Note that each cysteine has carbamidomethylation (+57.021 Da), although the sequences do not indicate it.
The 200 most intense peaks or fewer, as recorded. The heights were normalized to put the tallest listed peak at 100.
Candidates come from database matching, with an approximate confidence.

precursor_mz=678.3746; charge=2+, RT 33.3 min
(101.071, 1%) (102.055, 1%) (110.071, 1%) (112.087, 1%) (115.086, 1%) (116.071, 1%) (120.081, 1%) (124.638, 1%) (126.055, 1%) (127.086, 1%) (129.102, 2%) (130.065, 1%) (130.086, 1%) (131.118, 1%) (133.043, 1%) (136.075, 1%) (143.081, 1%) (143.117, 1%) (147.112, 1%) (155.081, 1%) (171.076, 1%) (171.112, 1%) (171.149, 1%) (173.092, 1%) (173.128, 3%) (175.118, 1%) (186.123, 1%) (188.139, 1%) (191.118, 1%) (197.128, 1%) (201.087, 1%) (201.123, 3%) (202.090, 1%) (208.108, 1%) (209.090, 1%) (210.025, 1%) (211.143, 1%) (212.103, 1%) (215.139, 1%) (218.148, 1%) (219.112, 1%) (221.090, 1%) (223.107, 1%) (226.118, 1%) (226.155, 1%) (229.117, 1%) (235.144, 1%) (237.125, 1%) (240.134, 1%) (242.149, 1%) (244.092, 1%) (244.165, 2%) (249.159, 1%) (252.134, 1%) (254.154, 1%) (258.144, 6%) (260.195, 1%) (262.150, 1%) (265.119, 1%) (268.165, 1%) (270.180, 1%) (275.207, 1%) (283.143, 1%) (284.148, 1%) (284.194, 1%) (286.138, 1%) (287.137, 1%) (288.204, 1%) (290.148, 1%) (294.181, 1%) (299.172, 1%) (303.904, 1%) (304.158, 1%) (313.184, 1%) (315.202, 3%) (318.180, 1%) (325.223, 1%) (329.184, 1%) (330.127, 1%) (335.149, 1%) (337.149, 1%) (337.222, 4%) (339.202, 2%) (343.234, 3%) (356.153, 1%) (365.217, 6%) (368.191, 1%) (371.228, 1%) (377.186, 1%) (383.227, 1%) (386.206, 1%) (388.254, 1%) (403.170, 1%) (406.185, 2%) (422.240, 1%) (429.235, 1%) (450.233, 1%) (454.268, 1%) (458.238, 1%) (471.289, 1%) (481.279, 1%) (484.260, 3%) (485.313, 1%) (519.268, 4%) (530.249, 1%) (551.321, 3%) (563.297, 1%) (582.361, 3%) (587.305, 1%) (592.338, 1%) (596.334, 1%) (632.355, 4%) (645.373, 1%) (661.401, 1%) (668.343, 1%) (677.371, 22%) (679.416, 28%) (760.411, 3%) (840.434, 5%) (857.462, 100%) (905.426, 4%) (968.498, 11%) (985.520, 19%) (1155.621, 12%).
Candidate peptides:
1. SLGLQPQLLACR | 99%
Modifications: only the fixed ones
Molecular formula: C58H102N18O17S
Precursor mass error: -3.3 ppm
Share of listed intensity explained: 62%
Bond coverage: 10 of 11
Protein match: CTP synthase (PPAR00522_LOCUS21650, A0A7S0VQB1)
Residues: 206-217
Peak annotations:
imm(Q) 101.071
imm(R-NH3) 112.087
imm(C(cam)) 133.043
int(LG-CO) 143.117
int(LG) 171.112
a2 173.128
y1 175.118
b2 201.123
int(QP) 226.118
b3-H2O 240.134
int(LQ) 242.149
b3 258.144
int(LGL) 284.194
int(GLQ) 299.172
y2 335.149
int(LQP) 339.202
a4 343.234
b4 371.228
y3 406.185
y7^2+ 429.235
int(LLAC) 458.238
b5-H2O 481.279
y4 519.268
b6 596.334
y5 632.355
y6 760.411
y7-NH3 840.434
y7 857.462
y8-NH3 968.498
y8 985.520
y10 1155.621

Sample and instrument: Organism: Polytomella sp. SAG 198.80. Experimental condition: strain: SAG 198.80; material: cells; medium: HBP medium with butyrate (1 gC/L); time: exponential growth phase. Digested with trypsin. The data come from Q Exactive HF.